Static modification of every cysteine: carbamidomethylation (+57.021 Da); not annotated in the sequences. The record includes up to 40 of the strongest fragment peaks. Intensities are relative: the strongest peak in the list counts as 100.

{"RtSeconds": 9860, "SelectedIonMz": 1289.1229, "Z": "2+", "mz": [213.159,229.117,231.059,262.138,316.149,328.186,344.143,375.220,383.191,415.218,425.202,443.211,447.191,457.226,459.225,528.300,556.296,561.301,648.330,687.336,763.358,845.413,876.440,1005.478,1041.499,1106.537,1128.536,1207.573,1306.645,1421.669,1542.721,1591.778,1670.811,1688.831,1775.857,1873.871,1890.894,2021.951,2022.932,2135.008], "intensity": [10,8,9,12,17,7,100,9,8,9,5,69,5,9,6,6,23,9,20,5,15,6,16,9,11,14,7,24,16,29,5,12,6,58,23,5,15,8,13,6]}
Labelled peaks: y2 +DK = 262.138, y3 +I = 375.220, y4 +W = 561.301, y5 +S = 648.330, y6 +D = 763.358, y7 +L = 876.440, y8 +E = 1005.478, y9 +T = 1106.537, y10 +T = 1207.573, y11 +V = 1306.645, y12 +D = 1421.669, y14 +GI = 1591.778, y15 +P = 1688.831, y16 +S = 1775.857, y17 +D = 1890.894, y19 +LM = 2135.008, b2 +DD = 231.059, b3 +L = 344.143, b4 +V = 443.211, b5 +L = 556.296, b6 +M = 687.336, y15-H2O = 1670.811, y17-NH3 = 1873.871, b4-H2O = 425.202, a3 = 316.149, a4 = 415.218, a5 = 528.300, internal-LV = 213.159, internal-DL = 229.117, internal-DLV = 328.186, internal-PGID = 383.191, internal-LMDS = 447.191, internal-VLMD = 459.225
First choice: DDLVLMDSPGIDVTTELDSWIDK - confident, 99%
Chemical formula: C112H177N25O42S; Share of listed intensity explained: 91%; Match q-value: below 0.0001; From protein: Mitofusin-2 (Mfn2, Q80U63); Protein positions: 193-215; Observed mass: 2576.231 Da

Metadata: The analysed material came from Mus musculus. Sample conditions: genotype: wild type. Cleaved with trypsin. Instrument: Q Exactive Plus (fragmentation by HCD).